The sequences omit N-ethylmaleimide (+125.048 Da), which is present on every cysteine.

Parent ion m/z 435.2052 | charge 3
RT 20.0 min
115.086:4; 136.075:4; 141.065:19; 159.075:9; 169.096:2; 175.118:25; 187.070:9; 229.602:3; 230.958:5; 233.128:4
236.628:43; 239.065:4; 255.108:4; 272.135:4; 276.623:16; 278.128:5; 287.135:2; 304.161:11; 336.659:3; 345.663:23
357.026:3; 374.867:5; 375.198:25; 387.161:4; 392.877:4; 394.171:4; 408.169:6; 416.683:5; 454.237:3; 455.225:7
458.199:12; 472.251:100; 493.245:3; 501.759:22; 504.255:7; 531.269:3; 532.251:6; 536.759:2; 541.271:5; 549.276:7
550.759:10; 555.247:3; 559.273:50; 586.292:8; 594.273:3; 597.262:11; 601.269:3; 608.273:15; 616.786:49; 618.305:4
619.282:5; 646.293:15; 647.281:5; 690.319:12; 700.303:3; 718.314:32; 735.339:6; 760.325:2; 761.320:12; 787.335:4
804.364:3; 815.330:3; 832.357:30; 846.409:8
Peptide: ADDRPYNPAER
Chance of being right: 99%
Elemental formula: C54H82N18O20; Precursor error: -1.2 ppm; Share of listed intensity explained: 74%; Bonds covered: 10 of 10; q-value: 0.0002; Protein match: BY PROTMAP: gi|472582406|gb|EMS20092.1| RNA recognition motif domain containing protein [Rhodosporidium toruloides NP11] gi|647402466|emb|CDR48722.1| RHTO0S19e03246g1_1 [Rhodosporidium toruloides] (FGENESH: predicted gene_13.271, A0A0K3CQ26); Precursor neutral mass: 1302.594 Da; Stretches of unproven order: none
Fragment matches: y1 175.118; y2 304.161; y3 375.198; y4 472.251; y4++ 236.628; y5 586.292; y7 846.409; y8++ 501.759; y9++ 559.273; y10++ 616.786; b2 187.070; b4 458.199; b4++ 229.602; b5 555.247; b5++ 278.128; b6 718.314; b7 832.357; b7++ 416.683; y2-NH3 287.135; y4-H2O 454.237; y4-NH3 455.225; y8-NH3++ 493.245; y9-NH3++ 550.759; y10-NH3++ 608.273; b6-H2O 700.303; b7-NH3 815.330; b7-NH3++ 408.169; a2 159.075; a6 690.319; a7 804.364; internal PA 169.096; internal DR 272.135; internal DDR 387.161; internal RPYN 531.269; internal DRPY 532.251; imm. Y 136.075

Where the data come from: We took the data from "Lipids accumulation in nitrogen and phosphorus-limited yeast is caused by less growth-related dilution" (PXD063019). The study's record names Yarrowia lipolytica and Rhodotorula toruloides. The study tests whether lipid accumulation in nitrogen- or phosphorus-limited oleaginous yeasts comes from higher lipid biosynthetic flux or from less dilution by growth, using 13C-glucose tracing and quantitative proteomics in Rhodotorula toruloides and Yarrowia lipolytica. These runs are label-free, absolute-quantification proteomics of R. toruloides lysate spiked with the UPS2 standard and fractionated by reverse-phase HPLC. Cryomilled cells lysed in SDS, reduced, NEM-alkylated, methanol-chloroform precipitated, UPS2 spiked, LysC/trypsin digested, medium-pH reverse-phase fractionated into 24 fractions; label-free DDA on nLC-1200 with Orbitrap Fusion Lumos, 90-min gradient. Digestion of the proteins employed trypsin. Fragmentation: HCD.